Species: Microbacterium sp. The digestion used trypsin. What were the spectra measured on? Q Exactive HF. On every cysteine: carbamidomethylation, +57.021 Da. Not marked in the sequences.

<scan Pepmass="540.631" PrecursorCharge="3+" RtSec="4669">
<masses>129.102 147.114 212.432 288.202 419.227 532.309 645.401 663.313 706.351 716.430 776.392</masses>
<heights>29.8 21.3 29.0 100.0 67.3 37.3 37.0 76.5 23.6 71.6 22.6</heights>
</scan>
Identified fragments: 129.102 [y1-18], 147.114 [y1], 419.227 [y4], 532.309 [y5], 645.401 [y6], 663.313 [b6], 716.430 [y7], 776.392 [b7]
Potential peptides:
- KTTNSMIQAILSGQK (secure, 99%)
Formula: C68H122N20O23S
Matched intensity: 70%
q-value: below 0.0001
Measured neutral mass: 1618.871 Da
Order not shown by the fragments: K1-M6, S12-Q14